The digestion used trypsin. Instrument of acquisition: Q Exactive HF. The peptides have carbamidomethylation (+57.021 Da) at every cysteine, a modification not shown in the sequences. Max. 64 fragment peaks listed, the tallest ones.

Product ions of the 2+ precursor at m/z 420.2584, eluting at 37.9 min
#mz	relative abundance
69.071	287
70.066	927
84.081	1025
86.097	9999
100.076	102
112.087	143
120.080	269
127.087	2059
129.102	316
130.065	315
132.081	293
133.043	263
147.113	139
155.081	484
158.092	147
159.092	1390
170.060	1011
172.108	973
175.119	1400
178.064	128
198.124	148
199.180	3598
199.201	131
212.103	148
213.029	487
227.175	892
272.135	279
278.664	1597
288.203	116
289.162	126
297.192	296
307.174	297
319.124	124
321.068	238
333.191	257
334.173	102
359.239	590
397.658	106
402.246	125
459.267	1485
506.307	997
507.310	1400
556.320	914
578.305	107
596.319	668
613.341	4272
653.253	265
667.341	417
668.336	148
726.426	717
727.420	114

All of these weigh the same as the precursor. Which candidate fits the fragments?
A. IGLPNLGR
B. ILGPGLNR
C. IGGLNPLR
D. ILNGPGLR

Result: B, ILGPGLNR. Matched b and y ion counts: 5 for A, 10 for B, 3 for C and 6 for D.

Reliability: firm, 99%
Labelled peaks: 70.066 (imm P) | 86.097 (imm L/I) | 112.087 (imm R-NH3) | 127.087 (internal-GP-CO) | 155.081 (internal-GP) | 158.092 (y1-NH3) | 175.119 (y1) | 199.180 (a2) | 212.103 (internal-GPG) | 227.175 (b2) | 272.135 (y2-NH3) | 278.664 (y5++) | 289.162 (y2) | 307.174 (y6++) | 402.246 (y3) | 459.267 (y4) | 556.320 (y5) | 596.319 (y6-NH3) | 613.341 (y6) | 726.426 (y7)